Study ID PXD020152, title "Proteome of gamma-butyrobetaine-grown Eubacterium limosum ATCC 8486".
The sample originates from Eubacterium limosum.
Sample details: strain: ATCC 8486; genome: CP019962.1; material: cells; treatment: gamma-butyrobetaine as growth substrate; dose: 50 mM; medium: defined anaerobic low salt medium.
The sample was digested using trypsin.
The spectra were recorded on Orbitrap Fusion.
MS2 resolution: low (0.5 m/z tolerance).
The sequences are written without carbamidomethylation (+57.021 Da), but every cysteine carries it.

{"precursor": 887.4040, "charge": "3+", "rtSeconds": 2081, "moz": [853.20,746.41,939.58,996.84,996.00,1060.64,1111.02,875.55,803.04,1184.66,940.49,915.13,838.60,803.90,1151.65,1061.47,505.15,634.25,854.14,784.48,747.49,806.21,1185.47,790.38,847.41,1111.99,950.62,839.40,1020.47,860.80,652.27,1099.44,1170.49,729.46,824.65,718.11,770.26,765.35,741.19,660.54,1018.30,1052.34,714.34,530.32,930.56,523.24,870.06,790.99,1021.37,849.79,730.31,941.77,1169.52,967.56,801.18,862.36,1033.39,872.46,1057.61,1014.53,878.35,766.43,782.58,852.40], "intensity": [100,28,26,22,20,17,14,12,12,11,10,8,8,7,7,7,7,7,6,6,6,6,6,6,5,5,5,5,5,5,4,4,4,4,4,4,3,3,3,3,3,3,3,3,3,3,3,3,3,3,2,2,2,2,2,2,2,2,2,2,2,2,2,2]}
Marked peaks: 746.41 is y14 2+; 803.04 is y15 2+; 939.58 is y18 2+; 996.00 is y19 2+; 1060.64 is y20 2+; 1111.02 is y21 2+; 1184.66 is y22 2+; 1169.52 is b10
Best candidate: EYFTELDSAIGDGDHGM(ox)NLSIGFR, 98%
PTMs: oxidation on M17
Elemental formula: C115H170N30O41S
Precursor error: +1.5 ppm
Share of listed intensity explained: 27%
Bonds covered: 7 of 23
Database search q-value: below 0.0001
Order not fixed by the main ion series: E1-Y2, D7-A9, G11-R24